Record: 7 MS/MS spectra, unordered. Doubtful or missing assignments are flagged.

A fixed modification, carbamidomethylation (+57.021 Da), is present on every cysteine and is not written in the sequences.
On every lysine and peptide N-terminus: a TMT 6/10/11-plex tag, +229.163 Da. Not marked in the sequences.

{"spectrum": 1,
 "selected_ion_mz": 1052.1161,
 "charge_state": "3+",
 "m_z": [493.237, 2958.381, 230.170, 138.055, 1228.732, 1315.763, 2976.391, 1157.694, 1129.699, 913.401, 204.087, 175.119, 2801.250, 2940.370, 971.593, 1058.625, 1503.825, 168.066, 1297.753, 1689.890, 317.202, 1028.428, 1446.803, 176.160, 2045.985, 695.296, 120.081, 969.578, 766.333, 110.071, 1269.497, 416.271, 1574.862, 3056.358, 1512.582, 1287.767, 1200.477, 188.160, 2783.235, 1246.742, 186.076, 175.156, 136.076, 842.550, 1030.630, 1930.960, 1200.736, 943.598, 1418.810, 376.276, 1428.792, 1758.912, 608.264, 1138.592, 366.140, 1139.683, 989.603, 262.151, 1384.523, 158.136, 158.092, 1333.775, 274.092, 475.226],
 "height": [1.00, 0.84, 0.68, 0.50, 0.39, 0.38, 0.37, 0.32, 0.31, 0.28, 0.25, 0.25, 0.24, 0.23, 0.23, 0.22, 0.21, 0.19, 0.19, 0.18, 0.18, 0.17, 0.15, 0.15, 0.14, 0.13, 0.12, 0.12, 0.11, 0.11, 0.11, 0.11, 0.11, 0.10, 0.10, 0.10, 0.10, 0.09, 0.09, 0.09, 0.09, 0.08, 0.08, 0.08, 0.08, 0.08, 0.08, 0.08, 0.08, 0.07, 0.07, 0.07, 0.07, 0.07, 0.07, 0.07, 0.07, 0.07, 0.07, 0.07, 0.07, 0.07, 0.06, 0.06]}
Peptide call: SVSKES(+79.97)VASMGADS(+79.97)GDDFASDGSSSR (moderate); alternatively SVSKESVAS(+79.97)MGADS(+79.97)GDDFASDGSSSR (very low); alternatively SVS(+79.97)KESVASMGADS(+79.97)GDDFASDGSSSR (very low)
Annotation under the best match: 120.08 -> imm F; 158.09 -> y1-NH3; 175.12 -> y1; 230.17 -> intact tag; 262.15 -> y2; 317.20 -> b1; 416.27 -> b2; 475.23 -> y5-H2O; 493.24 -> y5; 608.26 -> y6; 695.30 -> y7; 766.33 -> y8; 842.55 -> b4-H2O; 913.40 -> y9; 971.59 -> b5-H2O; 989.60 -> b5; 1028.43 -> y10; 1058.63 -> b6-H3PO4; 1138.59 -> b6-H2O; 1157.69 -> b7-H3PO4; 1200.48 -> y12; 1228.73 -> b8-H3PO4; 1269.50 -> y13-H3PO4; 1315.76 -> b9-H3PO4; 1384.52 -> y14-H3PO4; 1446.80 -> b10-H3PO4; 1503.83 -> b11-H3PO4; 1512.58 -> y16-H3PO4; 1574.86 -> b12-H3PO4; 1689.89 -> b13-H3PO4

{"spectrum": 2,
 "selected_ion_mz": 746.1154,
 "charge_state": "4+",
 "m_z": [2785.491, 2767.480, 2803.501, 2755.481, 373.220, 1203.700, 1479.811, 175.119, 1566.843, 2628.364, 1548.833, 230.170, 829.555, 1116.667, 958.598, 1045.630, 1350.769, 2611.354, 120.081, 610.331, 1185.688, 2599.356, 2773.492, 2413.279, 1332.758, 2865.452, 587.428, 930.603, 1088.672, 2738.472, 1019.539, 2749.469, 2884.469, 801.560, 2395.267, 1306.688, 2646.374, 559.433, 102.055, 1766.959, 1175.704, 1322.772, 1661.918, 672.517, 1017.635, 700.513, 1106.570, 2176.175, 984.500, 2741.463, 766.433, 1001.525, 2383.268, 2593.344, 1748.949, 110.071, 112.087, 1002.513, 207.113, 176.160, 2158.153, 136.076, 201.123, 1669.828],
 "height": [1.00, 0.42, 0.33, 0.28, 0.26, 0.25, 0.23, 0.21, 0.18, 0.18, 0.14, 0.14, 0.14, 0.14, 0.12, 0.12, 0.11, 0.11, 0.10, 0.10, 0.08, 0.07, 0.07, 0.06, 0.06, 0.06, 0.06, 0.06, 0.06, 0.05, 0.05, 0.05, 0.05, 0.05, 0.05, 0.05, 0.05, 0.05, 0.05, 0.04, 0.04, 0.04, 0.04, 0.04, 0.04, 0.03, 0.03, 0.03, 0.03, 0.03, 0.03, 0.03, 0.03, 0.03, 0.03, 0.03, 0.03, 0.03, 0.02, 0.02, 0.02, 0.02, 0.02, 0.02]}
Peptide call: KLEESASFESLSPSS(+79.97)RPAS(+79.97)PTR (low); alternatively KLEESASFESLSPS(+79.97)SRPAS(+79.97)PTR (very low); alternatively KLEESASFESLS(+79.97)PSSRPAS(+79.97)PTR (very low)
Annotation under the best match: 102.06 -> imm E; 112.09 -> imm R-NH3; 120.08 -> imm F; 175.12 -> y1; 201.12 -> int SL; 230.17 -> intact tag; 373.22 -> y3; 559.43 -> a1; 587.43 -> b1; 610.33 -> y6-H3PO4; 672.52 -> a2; 700.51 -> b2; 766.43 -> y7-H3PO4; 801.56 -> a3; 829.56 -> b3; 930.60 -> a4; 958.60 -> b4; 1017.64 -> a5; 1045.63 -> b5; 1088.67 -> a6; 1116.67 -> b6; 1175.70 -> a7; 1185.69 -> b7-H2O; 1203.70 -> b7; 1322.77 -> a8; 1332.76 -> b8-H2O; 1350.77 -> b8; 1479.81 -> b9; 1548.83 -> b10-H2O; 1566.84 -> b10; 1661.92 -> b11-H2O; 1748.95 -> b12-H2O; 1766.96 -> b12; 2176.18 -> b16-H3PO4

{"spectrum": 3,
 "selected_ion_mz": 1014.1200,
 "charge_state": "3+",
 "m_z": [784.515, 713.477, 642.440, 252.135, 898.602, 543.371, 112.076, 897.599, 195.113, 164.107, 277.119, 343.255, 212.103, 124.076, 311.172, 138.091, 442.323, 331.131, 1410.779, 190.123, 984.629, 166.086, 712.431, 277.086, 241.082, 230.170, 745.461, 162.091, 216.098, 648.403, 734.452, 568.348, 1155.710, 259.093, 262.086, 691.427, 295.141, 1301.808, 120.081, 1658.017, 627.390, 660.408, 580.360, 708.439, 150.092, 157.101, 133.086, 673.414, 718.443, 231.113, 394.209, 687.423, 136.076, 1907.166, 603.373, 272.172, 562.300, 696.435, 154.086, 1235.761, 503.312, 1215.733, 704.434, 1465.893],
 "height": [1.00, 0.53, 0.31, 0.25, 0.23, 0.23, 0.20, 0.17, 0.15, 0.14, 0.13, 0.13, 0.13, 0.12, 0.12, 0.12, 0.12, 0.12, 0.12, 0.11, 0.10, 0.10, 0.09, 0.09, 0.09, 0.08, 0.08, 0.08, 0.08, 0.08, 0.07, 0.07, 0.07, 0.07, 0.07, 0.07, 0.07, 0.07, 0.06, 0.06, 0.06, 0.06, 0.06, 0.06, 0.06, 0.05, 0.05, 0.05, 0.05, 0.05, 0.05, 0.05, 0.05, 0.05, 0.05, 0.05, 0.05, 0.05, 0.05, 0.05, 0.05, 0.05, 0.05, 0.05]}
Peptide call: IVTVAAISQDS(+79.97)NPAT(+79.97)PNVSTNM(+15.99)EEF (very low); alternatively IVTVAAISQDSNPAT(+79.97)PNVS(+79.97)TNM(+15.99)EEF (very low); alternatively IVTVAAISQDS(+79.97)NPATPNVS(+79.97)TNM(+15.99)EEF (very low); alternatively IVTVAAISQDSNPAT(+79.97)PNVST(+79.97)NM(+15.99)EEF (very low)
Annotation under the best match: 120.08 -> imm F; 166.09 -> y1; 212.10 -> int NP; 216.10 -> int SQ; 230.17 -> intact tag; 241.08 -> int EE-H2O; 259.09 -> int EE; 262.09 -> int NM(+15.99); 277.09 -> int M(+15.99)E; 277.12 -> y2-H2O; 311.17 -> int PNV; 343.26 -> b1; 442.32 -> b2; 543.37 -> b3; 642.44 -> b4; 713.48 -> b5; 784.52 -> b6; 897.60 -> b7; 984.63 -> b8; 1410.78 -> b12-H3PO4

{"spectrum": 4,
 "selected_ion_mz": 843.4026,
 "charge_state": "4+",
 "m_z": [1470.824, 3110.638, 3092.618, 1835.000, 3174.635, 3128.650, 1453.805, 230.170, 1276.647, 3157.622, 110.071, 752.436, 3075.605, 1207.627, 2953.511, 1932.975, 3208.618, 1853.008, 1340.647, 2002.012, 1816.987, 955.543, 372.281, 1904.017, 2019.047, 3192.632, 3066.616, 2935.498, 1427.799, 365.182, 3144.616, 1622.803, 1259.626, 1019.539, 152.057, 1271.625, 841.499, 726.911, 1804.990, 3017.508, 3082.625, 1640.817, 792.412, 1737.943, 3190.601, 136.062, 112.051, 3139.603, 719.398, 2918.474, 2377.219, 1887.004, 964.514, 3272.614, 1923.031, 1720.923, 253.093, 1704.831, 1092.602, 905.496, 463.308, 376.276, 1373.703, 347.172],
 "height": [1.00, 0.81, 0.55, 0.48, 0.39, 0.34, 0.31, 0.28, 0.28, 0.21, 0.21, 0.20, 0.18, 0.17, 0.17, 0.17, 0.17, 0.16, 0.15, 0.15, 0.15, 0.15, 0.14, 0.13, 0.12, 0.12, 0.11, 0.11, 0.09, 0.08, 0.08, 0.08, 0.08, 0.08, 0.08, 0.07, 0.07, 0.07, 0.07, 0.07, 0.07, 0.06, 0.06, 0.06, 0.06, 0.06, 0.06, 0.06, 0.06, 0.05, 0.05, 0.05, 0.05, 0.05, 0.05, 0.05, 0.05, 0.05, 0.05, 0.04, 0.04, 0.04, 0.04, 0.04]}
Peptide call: M(+15.99)ITNSLNHDS(+79.97)PPST(+79.97)PPRRPDTSTSK (moderate); alternatively M(+15.99)ITNSLNHDS(+79.97)PPS(+79.97)TPPRRPDTSTSK (very low)
Annotation under the best match: 110.07 -> imm H; 230.17 -> intact tag; 376.28 -> y1; 463.31 -> y2; 719.40 -> int PPRRPD; 726.91 -> y11-H2O²⁺; 752.44 -> y5; 792.41 -> b5; 841.50 -> b6-CH4SO; 905.50 -> b6; 955.54 -> b7-CH4SO; 964.51 -> y7; 1019.54 -> b7; 1092.60 -> b8-CH4SO; 1207.63 -> b9-CH4SO; 1271.63 -> b9; 1340.65 -> b10-H3PO4; 1453.81 -> y11-NH3; 1470.82 -> y11; 1737.94 -> y14-H3PO4; 1835.00 -> y15-H3PO4; 1932.98 -> y15; 2002.01 -> y16-H3PO4

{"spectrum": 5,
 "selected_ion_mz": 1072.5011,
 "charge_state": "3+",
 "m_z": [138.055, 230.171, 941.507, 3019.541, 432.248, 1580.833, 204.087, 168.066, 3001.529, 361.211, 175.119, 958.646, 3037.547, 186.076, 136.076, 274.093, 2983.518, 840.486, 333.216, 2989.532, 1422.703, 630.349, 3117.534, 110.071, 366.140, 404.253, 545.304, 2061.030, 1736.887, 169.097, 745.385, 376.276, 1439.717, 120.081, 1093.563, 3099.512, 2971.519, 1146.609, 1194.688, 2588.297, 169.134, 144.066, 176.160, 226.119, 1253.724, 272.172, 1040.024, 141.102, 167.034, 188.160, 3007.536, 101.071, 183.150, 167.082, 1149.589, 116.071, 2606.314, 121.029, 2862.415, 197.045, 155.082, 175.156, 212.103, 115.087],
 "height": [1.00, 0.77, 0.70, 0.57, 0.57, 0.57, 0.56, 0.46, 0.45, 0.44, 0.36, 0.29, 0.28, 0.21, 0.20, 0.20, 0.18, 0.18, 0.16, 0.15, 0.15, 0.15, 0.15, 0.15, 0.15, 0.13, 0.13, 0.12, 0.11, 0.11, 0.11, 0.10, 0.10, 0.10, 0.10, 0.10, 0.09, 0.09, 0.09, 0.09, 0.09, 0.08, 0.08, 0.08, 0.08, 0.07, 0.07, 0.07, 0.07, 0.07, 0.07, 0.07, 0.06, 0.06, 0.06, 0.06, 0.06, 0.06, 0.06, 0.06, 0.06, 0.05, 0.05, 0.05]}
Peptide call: MAPTPIPTRSPSDSS(+79.97)TAST(+79.97)PVAEQIER (very low); alternatively MAPTPIPTRSPSDSSTAS(+79.97)T(+79.97)PVAEQIER (very low); alternatively MAPTPIPTRSPSDS(+79.97)STAST(+79.97)PVAEQIER (very low); alternatively MAPTPIPTRSPSDSST(+79.97)AST(+79.97)PVAEQIER (very low)
Annotation under the best match: 101.07 -> imm Q; 175.12 -> y1; 230.17 -> intact tag; 333.22 -> a1; 361.21 -> b1; 404.25 -> a2; 432.25 -> b2; 545.30 -> y4; 630.35 -> b4; 745.39 -> y6; 840.49 -> b6; 941.51 -> y8; 1194.69 -> b9; 1580.83 -> b13; 1736.89 -> b15-H3PO4

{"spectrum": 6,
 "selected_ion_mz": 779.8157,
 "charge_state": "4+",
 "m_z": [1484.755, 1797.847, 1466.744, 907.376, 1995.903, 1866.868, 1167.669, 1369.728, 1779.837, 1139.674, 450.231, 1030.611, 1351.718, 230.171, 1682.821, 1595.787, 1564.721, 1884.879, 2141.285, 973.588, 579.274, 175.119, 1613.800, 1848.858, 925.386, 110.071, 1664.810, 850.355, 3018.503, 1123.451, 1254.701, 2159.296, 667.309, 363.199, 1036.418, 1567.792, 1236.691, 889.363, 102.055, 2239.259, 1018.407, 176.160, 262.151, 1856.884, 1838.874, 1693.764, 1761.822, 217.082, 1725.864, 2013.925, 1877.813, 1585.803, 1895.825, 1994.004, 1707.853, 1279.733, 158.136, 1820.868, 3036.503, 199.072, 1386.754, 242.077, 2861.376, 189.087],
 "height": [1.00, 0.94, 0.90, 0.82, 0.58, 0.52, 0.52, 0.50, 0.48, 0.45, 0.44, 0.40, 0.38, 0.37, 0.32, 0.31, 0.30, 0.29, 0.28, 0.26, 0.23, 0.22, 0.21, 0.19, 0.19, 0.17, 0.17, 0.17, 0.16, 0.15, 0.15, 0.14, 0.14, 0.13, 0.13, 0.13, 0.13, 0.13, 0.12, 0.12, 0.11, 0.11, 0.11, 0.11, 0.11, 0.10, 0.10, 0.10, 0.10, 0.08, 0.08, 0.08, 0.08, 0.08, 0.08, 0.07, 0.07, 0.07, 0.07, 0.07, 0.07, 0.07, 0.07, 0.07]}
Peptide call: WKAEGHSDDES(+79.97)DSEGSDS(+79.97)ESTSR (low); alternatively WKAEGHSDDES(+79.97)DSEGS(+79.97)DSESTSR (very low); alternatively WKAEGHS(+79.97)DDESDSEGSDS(+79.97)ESTSR (very low); alternatively WKAEGHS(+79.97)DDESDSEGS(+79.97)DSESTSR (very low)
Annotation under the best match: 102.06 -> imm E; 110.07 -> imm H; 175.12 -> y1; 189.09 -> int ST; 199.07 -> int SE-H2O; 217.08 -> int SE; 230.17 -> intact tag; 262.15 -> y2; 363.20 -> y3; 450.23 -> y4; 579.27 -> y5; 850.36 -> y8-H3PO4; 907.38 -> y9-H3PO4; 973.59 -> b4; 1030.61 -> b5; 1036.42 -> y10-H3PO4; 1123.45 -> y11-H3PO4; 1139.67 -> a6; 1167.67 -> b6; 1236.69 -> b7-H2O; 1254.70 -> b7; 1351.72 -> b8-H2O; 1369.73 -> b8; 1466.74 -> b9-H2O; 1484.76 -> b9; 1585.80 -> a10; 1595.79 -> b10-H2O; 1613.80 -> b10; 1682.82 -> b11-H3PO4; 1797.85 -> b12-H3PO4; 1877.81 -> b12-H2O; 1884.88 -> b13-H3PO4; 1895.83 -> b12; 2013.93 -> b14-H3PO4

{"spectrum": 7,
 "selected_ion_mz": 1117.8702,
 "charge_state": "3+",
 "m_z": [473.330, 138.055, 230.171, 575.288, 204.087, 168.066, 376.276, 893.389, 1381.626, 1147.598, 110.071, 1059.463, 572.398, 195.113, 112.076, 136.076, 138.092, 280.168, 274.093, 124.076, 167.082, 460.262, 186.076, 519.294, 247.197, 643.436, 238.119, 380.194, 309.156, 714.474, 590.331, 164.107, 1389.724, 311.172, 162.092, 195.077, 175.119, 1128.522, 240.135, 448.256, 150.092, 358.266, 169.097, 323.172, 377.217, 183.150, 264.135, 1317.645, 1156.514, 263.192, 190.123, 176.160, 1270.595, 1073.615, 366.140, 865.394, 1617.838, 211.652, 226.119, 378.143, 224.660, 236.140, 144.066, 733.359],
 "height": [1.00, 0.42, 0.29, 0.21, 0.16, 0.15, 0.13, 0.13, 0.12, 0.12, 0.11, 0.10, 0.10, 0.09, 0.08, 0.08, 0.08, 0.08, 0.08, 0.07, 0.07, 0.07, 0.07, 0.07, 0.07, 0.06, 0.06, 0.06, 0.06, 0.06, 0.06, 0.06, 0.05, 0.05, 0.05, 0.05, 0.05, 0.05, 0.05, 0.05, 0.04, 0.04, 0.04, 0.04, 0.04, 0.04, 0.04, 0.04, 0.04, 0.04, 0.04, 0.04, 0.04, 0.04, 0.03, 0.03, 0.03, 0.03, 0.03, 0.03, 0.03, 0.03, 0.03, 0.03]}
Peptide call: TENGTCPSPPQPLS(+79.97)PAAALGS(+79.97)GSAAAVPK (very low); alternatively TENGTCPSPPQPLS(+79.97)PAAALGSGS(+79.97)AAAVPK (very low); alternatively TENGTCPS(+79.97)PPQPLS(+79.97)PAAALGSGSAAAVPK (very low); alternatively TENGTCPSPPQPLSPAAALGS(+79.97)GS(+79.97)AAAVPK (very low)
Annotation under the best match: 230.17 -> intact tag; 240.14 -> int PAA; 311.17 -> int PAAA; 323.17 -> int PPQ; 358.27 -> y1-H2O; 376.28 -> y1; 378.14 -> int PLS(+79.97); 460.26 -> b2; 473.33 -> y2; 572.40 -> y3; 643.44 -> y4; 714.47 -> y5; 1059.46 -> b8-NH3; 1156.51 -> b9-NH3; 1270.60 -> b10; 1381.63 -> b11-NH3

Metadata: Species sampled: Homo sapiens. The proteins had been digested by trypsin. Spectrometer: Q Exactive HF-X. Peaks come from MaxQuant's processed lists, in which most multiply charged fragments are given as 1+.